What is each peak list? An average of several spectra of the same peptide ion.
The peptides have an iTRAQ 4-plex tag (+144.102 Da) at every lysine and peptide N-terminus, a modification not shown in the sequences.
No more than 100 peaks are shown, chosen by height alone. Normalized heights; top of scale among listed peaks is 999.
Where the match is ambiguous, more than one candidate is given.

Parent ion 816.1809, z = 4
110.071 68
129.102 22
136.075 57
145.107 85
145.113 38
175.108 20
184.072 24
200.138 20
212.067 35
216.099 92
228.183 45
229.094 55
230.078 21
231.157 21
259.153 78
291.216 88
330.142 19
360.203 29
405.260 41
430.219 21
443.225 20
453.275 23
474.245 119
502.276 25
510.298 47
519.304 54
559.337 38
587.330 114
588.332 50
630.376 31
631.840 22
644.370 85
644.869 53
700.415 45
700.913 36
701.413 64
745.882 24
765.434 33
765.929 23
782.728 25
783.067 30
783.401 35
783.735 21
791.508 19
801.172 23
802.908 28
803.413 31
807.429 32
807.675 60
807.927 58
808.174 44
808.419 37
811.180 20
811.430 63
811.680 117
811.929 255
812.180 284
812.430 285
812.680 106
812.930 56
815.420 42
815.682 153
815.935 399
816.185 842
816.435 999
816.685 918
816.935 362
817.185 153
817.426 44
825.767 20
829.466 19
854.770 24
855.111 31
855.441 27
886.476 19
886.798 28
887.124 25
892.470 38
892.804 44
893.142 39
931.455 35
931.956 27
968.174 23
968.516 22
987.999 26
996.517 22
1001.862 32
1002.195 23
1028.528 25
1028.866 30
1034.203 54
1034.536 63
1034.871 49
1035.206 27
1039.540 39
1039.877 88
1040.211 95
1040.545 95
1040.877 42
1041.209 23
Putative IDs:
  NTNILSNNKIEQNNNNENNKNNK (near certain, 99%)
PTMs: only the fixed ones; Calculated monoisotopic mass: 3260.6945 Da; Intensity explained: 69%; Bonds covered: 18 of 22
Peak assignments: p++++ isotope (816.435) | p++++ 2nd isotope (816.685) | p++++ (816.185) | p++++ 3rd isotope (816.935) | p-NH3++++ 2nd isotope (812.430) | p-NH3++++ isotope (812.180) | p-NH3++++ (811.929) | b3+ (474.245) | p-H2O++++ (811.680) | b4+ (587.330) | p-NH3++++ 3rd isotope (812.680) | int(TN) (216.099) | y1+ (291.216) | b9++ (644.370) | cleaved tag (145.107) | b1+ (259.153) | int(NN) (229.094) | y3+ (519.304) | b9++ isotope (644.869) | int(SNNK) (588.332) | y6++ (510.298) | b5+ (700.415) | y19+++ isotope (892.804) | y2+ (405.260) | y19+++ 2nd isotope (893.142) | a4+ (559.337) | y19+++ (892.470) | y13++ (931.455) | b11++ (765.434) | y11++ isotope (803.413) | y18+++ isotope (855.111) | b2+ (360.203) | y11++ (802.908) | y13++ isotope (931.956) | y18+++ 2nd isotope (855.441) | y14++ (987.999) | y3-NH3+ (502.276) | y10++ (745.882) | y18+++ (854.770) | y21+++ (968.174) | y5++ (453.275) | b11++ isotope (765.929) | y21+++ isotope (968.516) | y8++ (631.840) | a1+ (231.157) | y17+++ (825.767) | b12++ (829.466) | b13++ (886.476) | y4+ (791.508)

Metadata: The sample was obtained from Plasmodium falciparum. These are HCD spectra.